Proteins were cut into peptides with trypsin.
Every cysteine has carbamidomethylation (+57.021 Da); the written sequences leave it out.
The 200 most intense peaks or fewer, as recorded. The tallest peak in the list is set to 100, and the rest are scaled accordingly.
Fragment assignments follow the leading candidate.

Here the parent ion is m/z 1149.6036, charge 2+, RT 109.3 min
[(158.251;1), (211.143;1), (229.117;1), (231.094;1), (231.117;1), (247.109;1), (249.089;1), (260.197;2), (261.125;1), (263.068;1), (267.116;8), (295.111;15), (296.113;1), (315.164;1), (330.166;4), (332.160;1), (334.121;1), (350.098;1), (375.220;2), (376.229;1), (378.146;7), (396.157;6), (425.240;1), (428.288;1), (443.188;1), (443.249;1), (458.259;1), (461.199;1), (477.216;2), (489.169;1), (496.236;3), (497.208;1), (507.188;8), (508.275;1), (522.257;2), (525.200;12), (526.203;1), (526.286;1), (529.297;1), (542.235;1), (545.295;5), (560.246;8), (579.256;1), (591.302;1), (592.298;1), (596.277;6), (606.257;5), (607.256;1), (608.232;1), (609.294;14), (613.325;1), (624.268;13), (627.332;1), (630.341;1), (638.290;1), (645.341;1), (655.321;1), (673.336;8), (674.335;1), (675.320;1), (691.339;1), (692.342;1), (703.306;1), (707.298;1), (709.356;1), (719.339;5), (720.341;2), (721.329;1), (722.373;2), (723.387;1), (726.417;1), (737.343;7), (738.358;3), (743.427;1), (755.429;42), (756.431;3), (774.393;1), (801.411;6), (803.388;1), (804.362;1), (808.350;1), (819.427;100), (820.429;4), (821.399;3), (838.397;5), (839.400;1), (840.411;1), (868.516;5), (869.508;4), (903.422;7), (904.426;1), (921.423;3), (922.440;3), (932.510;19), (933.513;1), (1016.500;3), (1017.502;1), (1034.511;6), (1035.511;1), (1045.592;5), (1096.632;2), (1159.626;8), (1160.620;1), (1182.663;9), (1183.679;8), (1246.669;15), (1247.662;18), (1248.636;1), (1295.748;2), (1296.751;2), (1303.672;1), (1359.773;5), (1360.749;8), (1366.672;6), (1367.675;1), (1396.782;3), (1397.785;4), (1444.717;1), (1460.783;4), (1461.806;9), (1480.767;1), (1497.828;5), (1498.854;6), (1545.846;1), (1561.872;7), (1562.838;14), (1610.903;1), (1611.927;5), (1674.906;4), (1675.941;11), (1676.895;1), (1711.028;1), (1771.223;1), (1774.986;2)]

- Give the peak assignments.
  260.197	y2 +LK
375.220	y3 +D
522.257	y4 +M[Oxidation]
609.294	y5 +S
722.373	y6 +L
819.427	y7 +P
932.510	y8 +I
1045.592	y9 +I
1159.626	y10 +N
1246.669	y11 +S
1359.773	y12 +I
1460.783	y13 +T
1561.872	y14 +T
1674.906	y15 +L
295.111	b2 +M[Oxidation]F
396.157	b3 +T
525.200	b4 +E
624.268	b5 +V
737.343	b6 +L
838.397	b7 +T
1366.672	b12
458.259	y4-CH4SO
545.295	y5-CH4SO
755.429	y7-CH4SO
801.411	y7-H2O
868.516	y8-CH4SO
1182.663	y11-CH4SO
1295.748	y12-CH4SO
332.160	b3-CH4SO
378.146	b3-H2O
461.199	b4-CH4SO
507.188	b4-H2O
606.257	b5-H2O
719.339	b6-H2O
921.423	b8-H2O
1034.511	b9-H2O
267.116	a2
497.208	a4
596.277	a5
709.356	a6
211.143	internal-IP
229.117	internal-EV
263.068	internal-M[Oxidation]D
315.164	internal-ISN
330.166	internal-TEV
350.098	internal-SM[Oxidation]D
443.249	internal-TEVL
296.113	b2 isotope
526.203	b4 isotope
607.256	b5-H2O isotope
720.341	b6-H2O isotope
756.431	y7-CH4SO isotope
820.429	y7 isotope
839.400	b7 isotope
840.411	b7 2nd isotope
933.513	y8 isotope
1035.511	b9-H2O isotope
1160.620	y10 isotope
1247.662	y11 isotope
1296.751	y12-CH4SO isotope
1367.675	b12 isotope

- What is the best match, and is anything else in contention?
  M[Oxidation]FTEVLTTISNIIPLSM[Oxidation]DLK
How sure: 99%